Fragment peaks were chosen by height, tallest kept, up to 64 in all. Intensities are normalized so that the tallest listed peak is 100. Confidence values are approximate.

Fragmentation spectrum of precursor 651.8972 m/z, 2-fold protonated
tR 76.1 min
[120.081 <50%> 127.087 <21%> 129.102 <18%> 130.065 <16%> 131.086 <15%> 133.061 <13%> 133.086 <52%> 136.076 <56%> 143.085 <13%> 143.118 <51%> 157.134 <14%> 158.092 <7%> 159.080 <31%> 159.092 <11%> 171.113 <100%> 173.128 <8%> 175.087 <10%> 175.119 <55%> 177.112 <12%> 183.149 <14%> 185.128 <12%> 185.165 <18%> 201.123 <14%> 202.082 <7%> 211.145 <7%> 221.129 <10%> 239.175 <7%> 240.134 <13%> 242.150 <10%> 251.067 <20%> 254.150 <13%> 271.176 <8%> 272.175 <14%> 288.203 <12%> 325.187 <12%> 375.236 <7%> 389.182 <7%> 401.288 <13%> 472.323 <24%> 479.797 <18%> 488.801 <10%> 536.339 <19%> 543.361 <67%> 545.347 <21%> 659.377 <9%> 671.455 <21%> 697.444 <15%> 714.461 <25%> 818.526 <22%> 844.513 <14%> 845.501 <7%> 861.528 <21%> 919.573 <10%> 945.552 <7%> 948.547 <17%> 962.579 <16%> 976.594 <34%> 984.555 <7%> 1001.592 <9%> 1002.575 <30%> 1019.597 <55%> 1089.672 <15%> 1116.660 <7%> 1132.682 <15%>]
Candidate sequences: {"VALGTFK[Carbamyl]AALLR": "probable"}
Modified residues: carbamylation on K7
Elemental formula: C60H103N17O15
Monoisotopic mass: 1301.7820 Da
Precursor mass error: -1.6 ppm
Explained intensity: 47%
Bond coverage: 10 of 11
Protein match: TATA-binding protein interacting (TIP20) domain-containing protein (PTSG_04101, F2U6L2)
Location: 1033-1044
Protein's organism: Salpingoeca rosetta
Observed mass: 1301.780 Da
Residues the ladder does not order: V1-A2
Fragment ions: 120.081 -> immonium F | 143.118 -> a2 | 157.134 -> internal AL-CO | 158.092 -> y1-NH3 | 171.113 -> b2 | 175.119 -> y1 | 185.128 -> internal AL | 242.150 -> internal ALG | 271.176 -> y2-NH3 | 288.203 -> y2 | 401.288 -> y3 | 472.323 -> y4 | 543.361 -> y5 | 714.461 -> y6 | 861.528 -> y7 | 945.552 -> y8-NH3 | 962.579 -> y8 | 1001.592 -> y9-H2O | 1002.575 -> y9-NH3 | 1019.597 -> y9 | 1132.682 -> y10

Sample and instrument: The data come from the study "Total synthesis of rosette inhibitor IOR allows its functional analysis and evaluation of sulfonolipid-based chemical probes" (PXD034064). Proteolysis was carried out with trypsin.